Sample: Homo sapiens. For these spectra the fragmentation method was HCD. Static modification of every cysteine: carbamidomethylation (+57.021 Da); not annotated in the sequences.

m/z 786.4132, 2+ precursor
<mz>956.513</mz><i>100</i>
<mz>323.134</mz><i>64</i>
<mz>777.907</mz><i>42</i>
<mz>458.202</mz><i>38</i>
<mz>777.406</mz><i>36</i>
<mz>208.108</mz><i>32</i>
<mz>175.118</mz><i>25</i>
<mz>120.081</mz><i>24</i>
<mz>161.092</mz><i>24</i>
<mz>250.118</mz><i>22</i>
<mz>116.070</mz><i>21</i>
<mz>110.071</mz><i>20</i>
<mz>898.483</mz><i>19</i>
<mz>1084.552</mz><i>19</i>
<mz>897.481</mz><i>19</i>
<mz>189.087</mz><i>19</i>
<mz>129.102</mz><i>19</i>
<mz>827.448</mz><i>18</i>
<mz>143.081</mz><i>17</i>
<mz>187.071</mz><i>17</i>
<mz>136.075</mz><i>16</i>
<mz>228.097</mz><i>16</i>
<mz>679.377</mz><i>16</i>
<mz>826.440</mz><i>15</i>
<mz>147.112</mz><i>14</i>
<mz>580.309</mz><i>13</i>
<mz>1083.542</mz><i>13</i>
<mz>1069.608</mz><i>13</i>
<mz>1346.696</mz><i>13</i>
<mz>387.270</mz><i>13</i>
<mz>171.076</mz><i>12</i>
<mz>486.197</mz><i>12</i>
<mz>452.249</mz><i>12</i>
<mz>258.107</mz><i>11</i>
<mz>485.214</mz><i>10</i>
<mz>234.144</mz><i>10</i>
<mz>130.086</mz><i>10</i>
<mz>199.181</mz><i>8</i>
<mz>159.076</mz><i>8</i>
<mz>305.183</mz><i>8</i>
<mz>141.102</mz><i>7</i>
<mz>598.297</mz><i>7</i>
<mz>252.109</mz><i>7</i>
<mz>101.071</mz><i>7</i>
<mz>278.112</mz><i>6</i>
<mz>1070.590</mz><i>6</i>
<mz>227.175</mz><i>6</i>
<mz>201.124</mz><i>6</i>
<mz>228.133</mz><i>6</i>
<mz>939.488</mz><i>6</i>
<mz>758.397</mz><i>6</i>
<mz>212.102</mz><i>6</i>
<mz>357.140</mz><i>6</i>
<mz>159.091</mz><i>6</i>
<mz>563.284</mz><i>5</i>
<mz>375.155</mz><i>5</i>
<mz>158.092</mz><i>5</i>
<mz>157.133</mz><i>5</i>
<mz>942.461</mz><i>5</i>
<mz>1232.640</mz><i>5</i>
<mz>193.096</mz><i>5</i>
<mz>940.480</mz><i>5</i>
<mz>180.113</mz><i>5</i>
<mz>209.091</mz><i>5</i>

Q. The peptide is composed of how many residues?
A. It contains 13 residues.

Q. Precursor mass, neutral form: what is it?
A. Evaluating 2 × (m/z − 1.00728) gives 1570.812 Da.

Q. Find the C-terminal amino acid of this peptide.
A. R = arginine.

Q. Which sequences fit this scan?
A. QPNYIPTQQDVLR
Estimated probability: 0.99
Other candidates: n/a

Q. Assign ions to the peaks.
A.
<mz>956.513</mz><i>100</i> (y(8))
<mz>323.134</mz><i>64</i> (b(3)-NH3)
<mz>777.907</mz><i>42</i> (precursor-NH3 2+)
<mz>458.202</mz><i>38</i> (?)
<mz>777.406</mz><i>36</i> (precursor-H2O 2+)
<mz>208.108</mz><i>32</i> (b(2)-H2O)
<mz>175.118</mz><i>25</i> (y(1))
<mz>120.081</mz><i>24</i> (?)
<mz>161.092</mz><i>24</i> (?)
<mz>250.118</mz><i>22</i> (internal NY-CO)
<mz>116.070</mz><i>21</i> (?)
<mz>110.071</mz><i>20</i> (?)
<mz>898.483</mz><i>19</i> (?)
<mz>1084.552</mz><i>19</i> (?)
<mz>897.481</mz><i>19</i> (?)
<mz>189.087</mz><i>19</i> (?)
<mz>129.102</mz><i>19</i> (?)
<mz>827.448</mz><i>18</i> (?)
<mz>143.081</mz><i>17</i> (?)
<mz>187.071</mz><i>17</i> (?)
<mz>136.075</mz><i>16</i> (imm. Y)
<mz>228.097</mz><i>16</i> (?)
<mz>679.377</mz><i>16</i> (?)
<mz>826.440</mz><i>15</i> (?)
<mz>147.112</mz><i>14</i> (?)
<mz>580.309</mz><i>13</i> (?)
<mz>1083.542</mz><i>13</i> (?)
<mz>1069.608</mz><i>13</i> (y(9))
<mz>1346.696</mz><i>13</i> (y(11))
<mz>387.270</mz><i>13</i> (y(3))
<mz>171.076</mz><i>12</i> (?)
<mz>486.197</mz><i>12</i> (b(4)-NH3)
<mz>452.249</mz><i>12</i> (?)
<mz>258.107</mz><i>11</i> (?)
<mz>485.214</mz><i>10</i> (b(4)-H2O)
<mz>234.144</mz><i>10</i> (?)
<mz>130.086</mz><i>10</i> (?)
<mz>199.181</mz><i>8</i> (?)
<mz>159.076</mz><i>8</i> (?)
<mz>305.183</mz><i>8</i> (?)
<mz>141.102</mz><i>7</i> (?)
<mz>598.297</mz><i>7</i> (b(5)-H2O)
<mz>252.109</mz><i>7</i> (?)
<mz>101.071</mz><i>7</i> (a(1))
<mz>278.112</mz><i>6</i> (internal NY)
<mz>1070.590</mz><i>6</i> (?)
<mz>227.175</mz><i>6</i> (?)
<mz>201.124</mz><i>6</i> (?)
<mz>228.133</mz><i>6</i> (?)
<mz>939.488</mz><i>6</i> (y(8)-NH3)
<mz>758.397</mz><i>6</i> (?)
<mz>212.102</mz><i>6</i> (internal PN)
<mz>357.140</mz><i>6</i> (?)
<mz>159.091</mz><i>6</i> (?)
<mz>563.284</mz><i>5</i> (?)
<mz>375.155</mz><i>5</i> (?)
<mz>158.092</mz><i>5</i> (y(1)-NH3)
<mz>157.133</mz><i>5</i> (?)
<mz>942.461</mz><i>5</i> (b(8))
<mz>1232.640</mz><i>5</i> (y(10))
<mz>193.096</mz><i>5</i> (?)
<mz>940.480</mz><i>5</i> (?)
<mz>180.113</mz><i>5</i> (?)
<mz>209.091</mz><i>5</i> (b(2)-NH3)

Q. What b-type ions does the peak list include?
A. b8.

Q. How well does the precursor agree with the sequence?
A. Since the calculated m/z is 786.4125, the error works out to +0.9 ppm.

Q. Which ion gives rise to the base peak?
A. The m/z 956.513 peak is y(8), meaning the last 8 residues (PTQQDVLR), charge 1+.

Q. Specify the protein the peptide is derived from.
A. Guanine nucleotide-binding protein G(i) subunit alpha-1 (GNAI1, P63096), residues 164 to 176.